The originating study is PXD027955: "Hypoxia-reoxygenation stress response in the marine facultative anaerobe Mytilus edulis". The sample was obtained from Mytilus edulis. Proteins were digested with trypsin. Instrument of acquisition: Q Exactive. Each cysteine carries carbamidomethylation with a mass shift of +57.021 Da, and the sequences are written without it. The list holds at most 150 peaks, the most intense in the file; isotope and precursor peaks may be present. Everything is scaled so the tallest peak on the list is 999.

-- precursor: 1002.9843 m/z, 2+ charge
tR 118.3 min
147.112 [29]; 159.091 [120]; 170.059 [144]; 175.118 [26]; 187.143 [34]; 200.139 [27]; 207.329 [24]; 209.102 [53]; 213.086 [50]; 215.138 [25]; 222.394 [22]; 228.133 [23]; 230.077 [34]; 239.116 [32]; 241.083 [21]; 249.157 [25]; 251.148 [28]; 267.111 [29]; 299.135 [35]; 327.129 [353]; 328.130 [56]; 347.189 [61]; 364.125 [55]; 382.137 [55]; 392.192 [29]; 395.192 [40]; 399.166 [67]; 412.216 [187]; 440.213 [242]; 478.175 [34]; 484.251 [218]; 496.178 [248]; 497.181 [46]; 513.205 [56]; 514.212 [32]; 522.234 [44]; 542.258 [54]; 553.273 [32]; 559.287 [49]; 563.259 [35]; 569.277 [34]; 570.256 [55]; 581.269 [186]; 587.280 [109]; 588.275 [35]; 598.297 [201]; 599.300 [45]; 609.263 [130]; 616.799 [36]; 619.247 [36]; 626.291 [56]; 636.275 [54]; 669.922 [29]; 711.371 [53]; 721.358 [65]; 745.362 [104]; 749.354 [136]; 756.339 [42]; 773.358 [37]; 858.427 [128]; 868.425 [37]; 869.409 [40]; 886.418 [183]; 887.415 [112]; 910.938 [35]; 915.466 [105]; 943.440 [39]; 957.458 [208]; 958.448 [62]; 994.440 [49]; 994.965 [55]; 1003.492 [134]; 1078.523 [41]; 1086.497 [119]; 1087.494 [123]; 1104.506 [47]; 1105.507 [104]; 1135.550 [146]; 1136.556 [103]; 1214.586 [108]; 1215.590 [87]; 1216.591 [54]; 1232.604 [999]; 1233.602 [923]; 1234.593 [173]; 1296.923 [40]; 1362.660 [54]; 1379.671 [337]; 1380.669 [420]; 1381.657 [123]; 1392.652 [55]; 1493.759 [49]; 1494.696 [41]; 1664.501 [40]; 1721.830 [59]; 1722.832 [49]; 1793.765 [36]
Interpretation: WPDNIFPGYGFNLHAEK 0.98
Mods: none
Formula: C96H129N23O25
Calculated mass: 2003.9530 Da
Mass error: +0.5 ppm
Cleavages seen: 13 of 16
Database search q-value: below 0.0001
Observed mass: 2003.954 Da
Peak identities:
147.112	y1
159.091	immonium W
327.129	PDN internal
328.130	PDN internal isotope
347.189	y3
399.166	b3
440.213	PDNI internal
484.251	y4
496.178	b4-NH3
497.181	b4-NH3 isotope
513.205	b4
514.212	b4 isotope
522.234	PGYGF internal
587.280	PDNIF internal
598.297	a5
599.300	a5 isotope
609.263	b5-NH3
616.799	y11++
626.291	b5
636.275	PGYGFN internal
711.371	y6
745.362	a6
756.339	b6-NH3
773.358	b6
858.427	y7
915.466	y8
1078.523	y9
1135.550	y10
1136.556	y10 isotope
1214.586	y11-H2O
1215.590	y11-H2O isotope
1216.591	y11-H2O 2nd isotope
1232.604	y11
1233.602	y11 isotope
1362.660	y12-NH3
1379.671	y12
1380.669	y12 isotope
1721.830	y15
1722.832	y15 isotope